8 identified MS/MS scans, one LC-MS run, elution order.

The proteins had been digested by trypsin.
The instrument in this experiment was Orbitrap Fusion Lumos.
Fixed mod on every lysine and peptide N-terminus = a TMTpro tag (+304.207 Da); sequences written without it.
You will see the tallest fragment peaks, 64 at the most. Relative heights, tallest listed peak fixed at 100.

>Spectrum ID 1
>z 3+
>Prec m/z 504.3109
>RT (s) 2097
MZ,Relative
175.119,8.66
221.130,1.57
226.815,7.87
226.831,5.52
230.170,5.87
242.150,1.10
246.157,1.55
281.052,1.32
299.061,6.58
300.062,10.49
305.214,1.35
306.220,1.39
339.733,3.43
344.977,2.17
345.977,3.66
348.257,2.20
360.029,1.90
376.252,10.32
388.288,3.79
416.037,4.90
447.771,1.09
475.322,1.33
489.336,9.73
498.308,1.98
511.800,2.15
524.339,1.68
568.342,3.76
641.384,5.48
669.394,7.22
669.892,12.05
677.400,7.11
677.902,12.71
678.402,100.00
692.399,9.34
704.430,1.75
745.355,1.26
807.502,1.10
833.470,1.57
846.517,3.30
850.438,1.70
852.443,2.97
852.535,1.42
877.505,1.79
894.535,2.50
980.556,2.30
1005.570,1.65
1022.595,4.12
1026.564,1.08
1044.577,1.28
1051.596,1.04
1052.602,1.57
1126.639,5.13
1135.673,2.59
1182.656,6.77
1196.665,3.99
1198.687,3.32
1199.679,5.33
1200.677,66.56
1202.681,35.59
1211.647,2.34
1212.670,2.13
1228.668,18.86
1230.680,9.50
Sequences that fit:
- AIQSEKAR (confidence 90%)
Backbone bonds with an ion: 7 of 7
Marked peaks: {"175.119": "y1", "246.157": "y2", "305.214": "whole tag", "339.733": "y3²⁺", "348.257": "a1", "376.252": "b1", "447.771": "y5²⁺", "489.336": "b2", "498.308": "precursor-H2O³⁺", "511.800": "y6²⁺", "568.342": "y7²⁺", "704.430": "b4", "807.502": "y4", "833.470": "b5", "877.505": "y5-NH3", "894.535": "y5", "1005.570": "y6-NH3", "1022.595": "y6", "1135.673": "y7"}

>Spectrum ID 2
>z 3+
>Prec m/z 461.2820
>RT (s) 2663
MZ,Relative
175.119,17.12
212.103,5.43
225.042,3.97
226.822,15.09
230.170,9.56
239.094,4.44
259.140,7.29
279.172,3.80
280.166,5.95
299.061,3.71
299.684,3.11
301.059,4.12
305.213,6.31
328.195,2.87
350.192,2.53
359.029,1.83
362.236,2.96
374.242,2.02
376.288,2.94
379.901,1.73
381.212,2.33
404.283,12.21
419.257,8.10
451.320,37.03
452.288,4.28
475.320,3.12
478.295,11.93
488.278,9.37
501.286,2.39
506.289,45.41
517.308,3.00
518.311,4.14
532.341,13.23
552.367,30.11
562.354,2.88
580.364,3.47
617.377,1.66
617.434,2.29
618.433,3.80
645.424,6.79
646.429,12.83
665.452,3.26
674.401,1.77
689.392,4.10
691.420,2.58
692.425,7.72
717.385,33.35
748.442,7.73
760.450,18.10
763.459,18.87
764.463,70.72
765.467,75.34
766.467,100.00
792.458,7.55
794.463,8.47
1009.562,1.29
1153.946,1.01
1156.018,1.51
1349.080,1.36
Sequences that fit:
- GGSPNLTK (confidence 99%)
Backbone bonds with an ion: 6 of 7
Marked peaks: {"305.213": "whole tag", "362.236": "b1", "419.257": "b2", "451.320": "y1", "478.295": "a3", "488.278": "b3-H2O", "506.289": "b3", "552.367": "y2", "665.452": "y3", "689.392": "a5", "691.420": "precursor²⁺", "717.385": "b5"}

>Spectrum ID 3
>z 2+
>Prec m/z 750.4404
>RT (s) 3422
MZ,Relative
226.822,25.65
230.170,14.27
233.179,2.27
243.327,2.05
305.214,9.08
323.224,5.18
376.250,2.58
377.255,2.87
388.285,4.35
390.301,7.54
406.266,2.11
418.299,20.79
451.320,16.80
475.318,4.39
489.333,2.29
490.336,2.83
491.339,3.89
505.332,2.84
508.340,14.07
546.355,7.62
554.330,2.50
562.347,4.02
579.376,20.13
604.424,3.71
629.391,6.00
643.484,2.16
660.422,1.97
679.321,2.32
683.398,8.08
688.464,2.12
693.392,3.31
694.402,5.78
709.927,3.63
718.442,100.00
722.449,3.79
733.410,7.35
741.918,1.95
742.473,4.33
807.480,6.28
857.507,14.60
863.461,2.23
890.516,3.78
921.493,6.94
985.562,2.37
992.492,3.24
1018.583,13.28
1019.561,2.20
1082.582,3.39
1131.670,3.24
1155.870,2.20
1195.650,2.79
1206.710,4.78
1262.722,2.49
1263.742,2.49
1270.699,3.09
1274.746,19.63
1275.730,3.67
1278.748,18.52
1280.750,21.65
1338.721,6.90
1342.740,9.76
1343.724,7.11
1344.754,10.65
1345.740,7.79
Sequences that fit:
- LGAM[Oxidation]LDQK (confidence 99%)
Backbone bonds with an ion: 7 of 7
Marked peaks: {"305.214": "whole tag", "390.301": "a1", "418.299": "b1", "451.320": "y1", "475.318": "b2", "546.355": "b3", "562.347": "y2-NH3", "579.376": "y2", "629.391": "b4-CH4SO", "693.392": "b4", "694.402": "y3", "718.442": "precursor-CH4SO²⁺", "741.918": "precursor-NH3²⁺", "742.473": "b5-CH4SO", "807.480": "y4", "857.507": "b6-CH4SO", "921.493": "b6", "985.562": "b7-CH4SO", "1018.583": "y7-CH4SO", "1082.582": "y7"}

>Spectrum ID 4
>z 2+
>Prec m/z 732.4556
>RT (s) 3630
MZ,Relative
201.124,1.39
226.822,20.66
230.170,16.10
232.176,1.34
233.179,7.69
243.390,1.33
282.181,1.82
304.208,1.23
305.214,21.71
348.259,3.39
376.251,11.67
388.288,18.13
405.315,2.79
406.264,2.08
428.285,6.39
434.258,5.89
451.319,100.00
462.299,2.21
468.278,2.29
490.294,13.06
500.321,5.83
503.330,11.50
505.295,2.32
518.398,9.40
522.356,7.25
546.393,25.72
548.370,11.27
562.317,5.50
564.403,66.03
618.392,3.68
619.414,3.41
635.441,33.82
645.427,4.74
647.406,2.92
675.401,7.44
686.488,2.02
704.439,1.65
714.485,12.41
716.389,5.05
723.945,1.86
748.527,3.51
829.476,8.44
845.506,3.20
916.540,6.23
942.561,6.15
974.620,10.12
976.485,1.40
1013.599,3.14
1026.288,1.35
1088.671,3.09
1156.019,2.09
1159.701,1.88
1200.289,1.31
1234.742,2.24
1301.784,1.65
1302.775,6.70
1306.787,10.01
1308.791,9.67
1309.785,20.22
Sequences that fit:
- ANPELLAK (confidence 99%)
Backbone bonds with an ion: 6 of 7
Marked peaks: {"305.214": "whole tag", "348.259": "a1", "376.251": "b1", "451.319": "y1", "462.299": "a2", "490.294": "b2", "522.356": "y2", "635.441": "y3", "716.389": "b4", "723.945": "precursor-NH3²⁺", "748.527": "y4", "829.476": "b5", "942.561": "b6", "974.620": "y6", "1013.599": "b7", "1088.671": "y7"}

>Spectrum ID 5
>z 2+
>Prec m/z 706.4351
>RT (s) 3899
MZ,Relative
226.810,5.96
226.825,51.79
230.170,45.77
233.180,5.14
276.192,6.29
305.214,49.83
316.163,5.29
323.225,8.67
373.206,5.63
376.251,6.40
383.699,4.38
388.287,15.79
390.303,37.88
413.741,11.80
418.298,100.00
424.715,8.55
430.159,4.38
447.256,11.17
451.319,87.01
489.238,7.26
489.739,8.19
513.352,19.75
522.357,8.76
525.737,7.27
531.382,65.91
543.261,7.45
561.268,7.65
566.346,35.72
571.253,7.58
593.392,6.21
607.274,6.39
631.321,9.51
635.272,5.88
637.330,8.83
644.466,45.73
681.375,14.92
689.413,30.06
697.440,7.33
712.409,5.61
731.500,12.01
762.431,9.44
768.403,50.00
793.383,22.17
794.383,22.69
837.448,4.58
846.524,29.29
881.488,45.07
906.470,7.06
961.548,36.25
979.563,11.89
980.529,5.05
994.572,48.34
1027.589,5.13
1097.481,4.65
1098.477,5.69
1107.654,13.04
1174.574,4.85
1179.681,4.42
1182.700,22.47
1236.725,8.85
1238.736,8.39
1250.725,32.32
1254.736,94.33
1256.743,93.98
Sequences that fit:
- IILSDDK (confidence 99%)
Backbone bonds with an ion: 6 of 6
Marked peaks: {"305.214": "whole tag", "390.303": "a1", "418.298": "b1", "451.319": "y1", "531.382": "b2", "566.346": "y2", "644.466": "b3", "681.375": "y3", "731.500": "b4", "768.403": "y4", "846.524": "b5", "881.488": "y5", "961.548": "b6", "994.572": "y6"}

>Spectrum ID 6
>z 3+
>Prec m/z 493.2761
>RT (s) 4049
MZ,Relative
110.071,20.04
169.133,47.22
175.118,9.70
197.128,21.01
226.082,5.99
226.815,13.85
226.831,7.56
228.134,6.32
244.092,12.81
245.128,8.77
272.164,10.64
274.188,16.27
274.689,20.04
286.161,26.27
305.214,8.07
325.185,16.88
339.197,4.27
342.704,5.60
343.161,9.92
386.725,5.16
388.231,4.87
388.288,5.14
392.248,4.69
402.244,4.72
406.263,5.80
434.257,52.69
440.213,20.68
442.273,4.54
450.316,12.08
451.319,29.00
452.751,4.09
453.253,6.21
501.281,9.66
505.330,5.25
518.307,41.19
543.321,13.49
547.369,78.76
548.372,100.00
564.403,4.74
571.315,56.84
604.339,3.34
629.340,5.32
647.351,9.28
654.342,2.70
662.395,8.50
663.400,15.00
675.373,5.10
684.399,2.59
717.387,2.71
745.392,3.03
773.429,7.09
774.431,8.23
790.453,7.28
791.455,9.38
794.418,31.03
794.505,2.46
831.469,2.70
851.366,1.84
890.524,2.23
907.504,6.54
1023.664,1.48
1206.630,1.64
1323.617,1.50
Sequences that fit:
- EHIFEPFVR (confidence 99%)
Backbone bonds with an ion: 7 of 8
Marked peaks: {"110.071": "imm H", "175.118": "y1", "274.188": "y2", "286.161": "b2²⁺", "305.214": "whole tag", "342.704": "b3²⁺", "406.263": "a1", "434.257": "b1", "501.281": "y4-NH3", "518.307": "y4", "543.321": "a2", "571.315": "b2", "629.340": "y5-H2O", "647.351": "y5", "684.399": "b3", "794.418": "y6", "831.469": "b4", "907.504": "y7"}

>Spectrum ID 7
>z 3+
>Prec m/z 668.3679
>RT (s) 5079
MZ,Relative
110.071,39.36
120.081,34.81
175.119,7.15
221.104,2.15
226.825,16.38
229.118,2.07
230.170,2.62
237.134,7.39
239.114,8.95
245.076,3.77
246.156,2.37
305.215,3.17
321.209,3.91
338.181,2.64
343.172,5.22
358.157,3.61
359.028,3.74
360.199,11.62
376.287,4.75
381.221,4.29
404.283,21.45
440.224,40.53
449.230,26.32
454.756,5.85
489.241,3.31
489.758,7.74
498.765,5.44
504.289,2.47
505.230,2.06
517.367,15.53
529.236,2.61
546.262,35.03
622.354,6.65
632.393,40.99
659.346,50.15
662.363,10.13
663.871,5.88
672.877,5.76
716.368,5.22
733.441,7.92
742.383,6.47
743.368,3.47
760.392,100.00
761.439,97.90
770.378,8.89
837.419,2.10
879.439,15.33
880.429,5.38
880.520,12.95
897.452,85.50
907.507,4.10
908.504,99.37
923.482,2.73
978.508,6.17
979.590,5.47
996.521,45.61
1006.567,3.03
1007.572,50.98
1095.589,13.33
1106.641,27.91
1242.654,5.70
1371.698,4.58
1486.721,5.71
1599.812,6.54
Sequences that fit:
- VLDEFVVHTLGENAR (confidence 99%)
Backbone bonds with an ion: 14 of 14
Marked peaks: {"110.071": "imm H", "120.081": "imm F", "175.119": "y1", "221.104": "int HT-H2O", "229.118": "int LD", "237.134": "int VH", "239.114": "int HT", "245.076": "int DE", "246.156": "y2", "305.215": "whole tag", "338.181": "int VHT", "343.172": "y3-NH3", "358.157": "int LDE", "360.199": "y3", "376.287": "a1", "404.283": "b1", "440.224": "y8-H2O²⁺", "449.230": "y8²⁺", "489.241": "y4", "489.758": "y9-H2O²⁺", "498.765": "y9²⁺", "505.230": "int LDEF", "517.367": "b2", "529.236": "y5-NH3", "546.262": "y5", "622.354": "b8²⁺", "632.393": "b3", "659.346": "y6", "662.363": "precursor-H2O³⁺", "663.871": "b9-H2O²⁺", "672.877": "b9²⁺", "733.441": "a4", "742.383": "y7-H2O", "743.368": "y7-NH3", "760.392": "y7", "761.439": "b4", "879.439": "y8-H2O", "880.429": "y8-NH3", "897.452": "y8", "908.504": "b5", "978.508": "y9-H2O", "996.521": "y9", "1007.572": "b6", "1095.589": "y10", "1106.641": "b7", "1242.654": "y11", "1371.698": "y12", "1486.721": "y13", "1599.812": "y14"}

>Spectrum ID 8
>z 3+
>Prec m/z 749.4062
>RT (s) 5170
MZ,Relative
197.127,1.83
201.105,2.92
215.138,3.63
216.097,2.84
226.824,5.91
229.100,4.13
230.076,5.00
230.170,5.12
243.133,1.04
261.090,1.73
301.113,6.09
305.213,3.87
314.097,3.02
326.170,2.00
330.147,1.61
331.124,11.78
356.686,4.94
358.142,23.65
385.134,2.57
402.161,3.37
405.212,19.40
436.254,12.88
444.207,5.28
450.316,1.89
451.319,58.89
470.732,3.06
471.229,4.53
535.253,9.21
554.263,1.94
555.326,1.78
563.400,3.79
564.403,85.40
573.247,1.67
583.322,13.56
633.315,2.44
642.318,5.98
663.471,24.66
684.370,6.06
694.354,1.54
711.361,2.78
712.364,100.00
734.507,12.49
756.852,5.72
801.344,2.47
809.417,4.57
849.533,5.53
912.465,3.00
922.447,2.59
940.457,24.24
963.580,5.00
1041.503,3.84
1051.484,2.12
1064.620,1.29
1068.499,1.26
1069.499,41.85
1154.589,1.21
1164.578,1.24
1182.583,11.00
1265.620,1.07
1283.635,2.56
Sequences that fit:
- MFEPMELTNDAVIK (confidence 99%)
Backbone bonds with an ion: 13 of 13
Marked peaks: {"197.127": "int LT-H2O", "201.105": "int PM-CO", "215.138": "int LT", "216.097": "int TN", "229.100": "int PM", "230.076": "int ND", "243.133": "int EL", "261.090": "int ME", "301.113": "int NDA", "305.213": "whole tag", "331.124": "int TND", "358.142": "int EPM", "402.161": "int TNDA", "436.254": "b1", "444.207": "int LTND", "451.319": "y1", "471.229": "int PMEL", "555.326": "a2", "564.403": "y2", "583.322": "b2", "663.471": "y3", "684.370": "a3", "694.354": "b3-H2O", "712.364": "b3", "734.507": "y4", "809.417": "b4", "849.533": "y5", "912.465": "a5", "922.447": "b5-H2O", "940.457": "b5", "963.580": "y6", "1041.503": "a6", "1051.484": "b6-H2O", "1064.620": "y7", "1069.499": "b6", "1154.589": "a7", "1164.578": "b7-H2O", "1182.583": "b7", "1265.620": "b8-H2O", "1283.635": "b8"}